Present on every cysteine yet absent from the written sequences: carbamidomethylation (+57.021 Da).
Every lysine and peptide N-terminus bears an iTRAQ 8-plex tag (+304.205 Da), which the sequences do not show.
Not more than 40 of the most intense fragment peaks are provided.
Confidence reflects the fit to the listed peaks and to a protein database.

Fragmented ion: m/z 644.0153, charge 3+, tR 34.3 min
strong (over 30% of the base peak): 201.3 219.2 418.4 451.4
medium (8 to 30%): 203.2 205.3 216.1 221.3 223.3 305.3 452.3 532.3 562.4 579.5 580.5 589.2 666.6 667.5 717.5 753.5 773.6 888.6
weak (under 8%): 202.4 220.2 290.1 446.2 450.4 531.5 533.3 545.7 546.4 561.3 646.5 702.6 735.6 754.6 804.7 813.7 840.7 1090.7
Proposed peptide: LNLGADSDSSSQK
Estimated confidence: almost certain, 99%
Calculated mass: 1929.0265 Da
Mass error: -1.2 ppm
Matched intensity: 60%
Bonds covered: 10 of 12
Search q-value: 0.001
From protein: Serine/threonine-protein kinase N1 (Pkn1, Q63433)
Protein positions: 556-568
Observed mass: 1929.024 Da
Fragment ions: b1 418.4; y1 451.4; y1 13C 452.3; b2 532.3; b2 13C 533.3; y2-17 562.4; y2 579.5; y2 13C 580.5; b9^2 589.2; y3 666.6; y3 13C 667.5; b4 702.6; y4-18 735.6; y4 753.5; y4 13C 754.6; b5 773.6; y5 840.7; b6 888.6; b8 1090.7

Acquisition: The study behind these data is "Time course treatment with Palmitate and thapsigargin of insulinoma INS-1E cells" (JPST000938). The sample comes from Rattus rattus. The sample: material: INS-1E insulinoma cells; strain: INS-1E. Proteolysis was carried out with trypsin. Instrument = LTQ Orbitrap Velos; fragmentation = CID. The fragment scans are low resolution (about ±0.5 m/z).